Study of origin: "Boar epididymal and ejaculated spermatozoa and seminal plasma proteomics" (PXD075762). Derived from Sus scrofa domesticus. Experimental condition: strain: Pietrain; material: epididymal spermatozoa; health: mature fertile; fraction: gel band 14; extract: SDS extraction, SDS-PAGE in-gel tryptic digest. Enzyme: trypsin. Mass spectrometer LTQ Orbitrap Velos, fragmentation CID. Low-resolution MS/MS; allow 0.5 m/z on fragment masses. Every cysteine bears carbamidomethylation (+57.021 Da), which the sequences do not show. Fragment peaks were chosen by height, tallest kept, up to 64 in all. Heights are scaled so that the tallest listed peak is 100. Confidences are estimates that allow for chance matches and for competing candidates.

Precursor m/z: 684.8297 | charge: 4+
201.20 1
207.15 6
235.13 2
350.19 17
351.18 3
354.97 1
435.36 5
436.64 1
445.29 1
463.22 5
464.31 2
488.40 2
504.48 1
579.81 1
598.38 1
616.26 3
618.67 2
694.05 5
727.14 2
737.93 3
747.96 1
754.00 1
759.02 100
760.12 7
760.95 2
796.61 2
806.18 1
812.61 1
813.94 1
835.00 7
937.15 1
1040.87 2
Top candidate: SFDIPPPPM(ox)DEKHPYYSSISKER, 90%
Modifications: oxidation on M9; Formula: C123H182N30O39S; Monoisotopic mass: 2735.2901 Da; Precursor mass error: -0.2 ppm; Intensity explained: 80%; Bond coverage: 4 of 22; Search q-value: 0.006; Order not fixed by the main ion series: S1-F2, P7-R23
Peak assignments: {"694.05": "y17+++", "759.02": "y19+++", "796.61": "y20+++", "835.00": "y21+++", "350.19": "b3+", "463.22": "b4+", "207.15": "a2+", "435.36": "a4+", "351.18": "b3+ iso1", "464.31": "b4+ iso1"}